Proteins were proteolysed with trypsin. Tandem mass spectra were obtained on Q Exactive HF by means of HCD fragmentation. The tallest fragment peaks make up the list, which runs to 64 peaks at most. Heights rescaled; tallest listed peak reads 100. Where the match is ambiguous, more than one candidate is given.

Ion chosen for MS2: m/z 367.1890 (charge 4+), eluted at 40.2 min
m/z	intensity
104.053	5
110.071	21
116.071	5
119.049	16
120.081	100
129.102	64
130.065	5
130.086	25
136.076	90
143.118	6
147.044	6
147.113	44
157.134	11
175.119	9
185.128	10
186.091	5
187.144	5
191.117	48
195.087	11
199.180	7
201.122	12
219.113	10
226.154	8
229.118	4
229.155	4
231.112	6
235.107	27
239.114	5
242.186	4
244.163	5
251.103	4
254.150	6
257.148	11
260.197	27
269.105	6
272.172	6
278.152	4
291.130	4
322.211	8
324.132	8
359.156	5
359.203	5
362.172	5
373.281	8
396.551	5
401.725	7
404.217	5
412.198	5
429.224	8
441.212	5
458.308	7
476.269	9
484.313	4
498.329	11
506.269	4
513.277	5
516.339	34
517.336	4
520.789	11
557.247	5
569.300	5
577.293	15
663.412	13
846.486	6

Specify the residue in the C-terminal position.
Lysine, written K.

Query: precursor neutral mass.
First m/z − 1.00728, then × 4: 1464.727 Da.

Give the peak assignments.
147.11: y1 +K, 260.20: y2 +I, 476.27: y4 +SE, 846.49: y7 +ELK, 520.79: y9^2 +GH, 396.55: y10^3 +F, 129.10: y1-18, 130.09: y1-17, 242.19: y2-18, 251.10: a2, 324.13: internal-GHE, 110.07: imm(H), 120.08: imm(F), 136.08: imm(Y)

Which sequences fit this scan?
YDFGHELKSEIK (prob. 99%)

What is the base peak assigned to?
The ion observed at m/z 120.081 is imm(F). It represents the immonium ion of phenylalanine.

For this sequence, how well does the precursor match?
The computed m/z is 367.1885; the error is therefore +1.4 ppm.

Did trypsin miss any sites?
Missed after K8; count 1.

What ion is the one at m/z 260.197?
Peak m/z 260.197 -> y2: the last 2 residues (IK), charge 1+.